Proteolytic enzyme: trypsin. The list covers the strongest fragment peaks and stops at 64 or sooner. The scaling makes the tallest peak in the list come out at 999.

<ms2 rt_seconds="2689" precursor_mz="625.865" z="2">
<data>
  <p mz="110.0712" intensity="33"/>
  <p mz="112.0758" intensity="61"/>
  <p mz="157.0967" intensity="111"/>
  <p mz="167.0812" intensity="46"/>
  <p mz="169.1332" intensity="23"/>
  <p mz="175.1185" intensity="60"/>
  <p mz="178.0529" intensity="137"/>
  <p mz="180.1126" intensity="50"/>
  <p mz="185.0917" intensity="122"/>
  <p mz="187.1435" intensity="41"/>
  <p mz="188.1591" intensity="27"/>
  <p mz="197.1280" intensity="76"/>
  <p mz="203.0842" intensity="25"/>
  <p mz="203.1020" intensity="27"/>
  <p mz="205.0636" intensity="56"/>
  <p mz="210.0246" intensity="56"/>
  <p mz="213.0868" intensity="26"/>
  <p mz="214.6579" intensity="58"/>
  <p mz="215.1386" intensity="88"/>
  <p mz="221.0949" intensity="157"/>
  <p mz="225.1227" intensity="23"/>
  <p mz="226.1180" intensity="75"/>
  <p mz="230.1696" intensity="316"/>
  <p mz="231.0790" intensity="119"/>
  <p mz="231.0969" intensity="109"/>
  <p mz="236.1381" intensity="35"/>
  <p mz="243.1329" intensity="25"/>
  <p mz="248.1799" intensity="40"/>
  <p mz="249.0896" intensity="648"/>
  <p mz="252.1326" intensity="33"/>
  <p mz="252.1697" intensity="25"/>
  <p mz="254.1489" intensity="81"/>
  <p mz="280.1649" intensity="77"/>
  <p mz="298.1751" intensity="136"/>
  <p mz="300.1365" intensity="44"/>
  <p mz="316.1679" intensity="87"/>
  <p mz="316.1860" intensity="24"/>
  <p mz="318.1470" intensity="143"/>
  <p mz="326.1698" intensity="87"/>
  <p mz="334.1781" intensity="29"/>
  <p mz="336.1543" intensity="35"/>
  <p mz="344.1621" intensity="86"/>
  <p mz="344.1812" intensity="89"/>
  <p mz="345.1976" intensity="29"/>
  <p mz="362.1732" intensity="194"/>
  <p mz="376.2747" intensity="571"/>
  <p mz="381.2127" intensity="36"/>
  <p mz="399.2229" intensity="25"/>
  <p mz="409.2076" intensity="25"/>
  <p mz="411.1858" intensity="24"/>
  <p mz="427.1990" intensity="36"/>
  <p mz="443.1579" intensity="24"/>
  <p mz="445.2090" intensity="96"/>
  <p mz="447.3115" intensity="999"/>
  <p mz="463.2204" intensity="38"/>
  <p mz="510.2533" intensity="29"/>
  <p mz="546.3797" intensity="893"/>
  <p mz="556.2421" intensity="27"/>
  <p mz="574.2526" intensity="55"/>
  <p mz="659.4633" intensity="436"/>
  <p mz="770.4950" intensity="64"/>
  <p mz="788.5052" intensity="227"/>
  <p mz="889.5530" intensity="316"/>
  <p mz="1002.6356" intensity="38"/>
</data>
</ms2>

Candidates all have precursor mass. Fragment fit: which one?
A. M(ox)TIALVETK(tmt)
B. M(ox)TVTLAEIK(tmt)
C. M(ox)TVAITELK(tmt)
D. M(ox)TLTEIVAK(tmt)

Candidate D. Matched fragment ions of the b and y series: 5 for A, 3 for B, 3 for C and 10 for D.

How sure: 0.99
Interpreted peaks:
185.09 b2-CH4SO
187.14 TL-CO internal
197.13 TL-H2O internal
203.10 TE-CO internal
213.09 TE-H2O internal
215.14 TL internal
221.09 a2
225.12 EI-H2O internal
230.17 cleaved tag
231.08 b2-H2O
231.10 TE internal
243.13 EI internal
249.09 b2
298.18 b3-CH4SO
316.19 TLT internal
326.17 LTE-H2O internal
334.18 a3
344.16 b3-H2O
344.18 LTE internal
362.17 b3
376.27 y1
399.22 b4-CH4SO
445.21 b4-H2O
447.31 y2
463.22 b4
546.38 y3
574.25 b5-H2O
659.46 y4
770.50 y5-H2O
788.51 y5
889.55 y6
1002.64 y7